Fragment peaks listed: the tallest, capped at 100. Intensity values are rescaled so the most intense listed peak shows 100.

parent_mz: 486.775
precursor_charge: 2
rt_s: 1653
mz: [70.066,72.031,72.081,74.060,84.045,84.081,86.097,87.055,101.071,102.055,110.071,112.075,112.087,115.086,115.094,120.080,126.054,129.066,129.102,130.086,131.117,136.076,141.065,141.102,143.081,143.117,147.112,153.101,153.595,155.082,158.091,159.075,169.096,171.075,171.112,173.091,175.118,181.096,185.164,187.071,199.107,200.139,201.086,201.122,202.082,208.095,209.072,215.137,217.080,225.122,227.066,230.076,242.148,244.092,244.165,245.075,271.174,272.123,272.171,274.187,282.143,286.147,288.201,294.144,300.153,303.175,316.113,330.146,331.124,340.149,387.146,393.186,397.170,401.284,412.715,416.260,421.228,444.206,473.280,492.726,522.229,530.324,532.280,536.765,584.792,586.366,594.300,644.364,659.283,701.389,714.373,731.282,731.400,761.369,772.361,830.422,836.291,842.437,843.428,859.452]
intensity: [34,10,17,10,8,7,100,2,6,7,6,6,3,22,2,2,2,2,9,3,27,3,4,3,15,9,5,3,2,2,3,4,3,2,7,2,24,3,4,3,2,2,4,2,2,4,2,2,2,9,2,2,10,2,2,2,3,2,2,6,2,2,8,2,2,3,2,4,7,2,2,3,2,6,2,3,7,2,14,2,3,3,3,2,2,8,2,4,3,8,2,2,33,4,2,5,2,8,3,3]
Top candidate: LQSNEILR, probability 0.99
Calculated monoisotopic mass: 971.5400 Da
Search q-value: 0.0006
Protein match: Lipoprotein (NITMOv2_0832, A0A0K2G9J0)
Protein positions: 26-33
Measured neutral mass: 971.535 Da
Ion assignments:
86.10	imm L/I
731.40	y6
175.12	y1
242.15	b2
225.12	b2-NH3
288.20	y2
84.05	imm E-H2O
842.44	y7-NH3
331.12	int SNE
421.23	y7-H2O++
102.06	imm E
401.28	y3
101.07	imm Q
644.36	y5
271.17	y2-NH3
859.45	y7
112.09	imm R-NH3
158.09	y1-NH3
530.32	y4
444.21	int SNEI
87.06	imm N
714.37	y6-NH3
Likely co-fragmented peptide: AAEDLGLQR, 2+, precursor 486.76. Ions: b2 143.08, b3 272.12, y2 303.18, b4 387.15, y3 416.26, y4 473.28, y5 586.37, y6 701.39

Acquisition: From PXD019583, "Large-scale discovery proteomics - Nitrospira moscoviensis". Biological source: Nitrospira moscoviensis. Proteins were subjected to digestion with trypsin. Acquisition was done on Q Exactive.